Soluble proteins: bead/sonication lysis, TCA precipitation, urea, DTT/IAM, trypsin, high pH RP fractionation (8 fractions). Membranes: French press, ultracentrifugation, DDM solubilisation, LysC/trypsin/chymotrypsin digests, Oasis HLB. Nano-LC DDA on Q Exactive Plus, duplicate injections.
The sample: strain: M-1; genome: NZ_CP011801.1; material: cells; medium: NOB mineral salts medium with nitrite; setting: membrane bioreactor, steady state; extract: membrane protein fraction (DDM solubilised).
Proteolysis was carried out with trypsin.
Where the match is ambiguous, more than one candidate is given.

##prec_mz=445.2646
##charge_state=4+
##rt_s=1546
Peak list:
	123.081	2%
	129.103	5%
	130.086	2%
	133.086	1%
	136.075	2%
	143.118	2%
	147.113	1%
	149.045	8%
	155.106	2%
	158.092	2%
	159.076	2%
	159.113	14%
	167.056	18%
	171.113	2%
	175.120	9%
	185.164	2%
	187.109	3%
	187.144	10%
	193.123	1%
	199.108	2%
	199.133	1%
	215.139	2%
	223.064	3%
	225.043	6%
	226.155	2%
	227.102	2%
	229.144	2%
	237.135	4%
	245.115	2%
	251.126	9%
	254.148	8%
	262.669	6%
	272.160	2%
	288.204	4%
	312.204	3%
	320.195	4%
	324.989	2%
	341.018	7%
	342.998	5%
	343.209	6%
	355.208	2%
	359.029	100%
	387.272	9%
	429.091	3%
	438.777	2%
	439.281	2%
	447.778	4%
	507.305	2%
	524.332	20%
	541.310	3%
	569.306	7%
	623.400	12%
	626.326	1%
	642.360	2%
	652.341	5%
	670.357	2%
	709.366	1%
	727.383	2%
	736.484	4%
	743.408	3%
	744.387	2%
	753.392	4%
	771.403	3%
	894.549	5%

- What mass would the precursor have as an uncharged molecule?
  The value is 1777.029 Da, the product of (m/z − 1.00728) and 4.

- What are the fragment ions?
  y_1-NH3+ = 158.092, a_2+ = 159.113, y_1+ = 175.120, b_2+ = 187.109, int TLG-H2O = 254.148, y_4++ = 262.669, int TLG = 272.160, y_2+ = 288.204, y_5++ = 312.204, b_3+ = 343.209, y_3+ = 387.272, y_8-H2O++ = 438.777, y_8-H2O++ iso1 = 439.281, y_8++ = 447.778, y_4-NH3+ = 507.305, y_4+ = 524.332, a_5+ = 541.310, b_5+ = 569.306, y_5+ = 623.400, a_6+ = 642.360, b_6-H2O+ = 652.341, b_6+ = 670.357, y_6+ = 736.484, a_7+ = 743.408, b_7-H2O+ = 753.392, b_7+ = 771.403, y_8+ = 894.549

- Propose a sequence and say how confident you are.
  SVRPETTLGTLVHVLR, probability 0.99

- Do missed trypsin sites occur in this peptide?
  There are none.

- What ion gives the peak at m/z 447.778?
  That's y_8++ at m/z 447.778, in other words the last 8 residues (GTLVHVLR), charge 2+.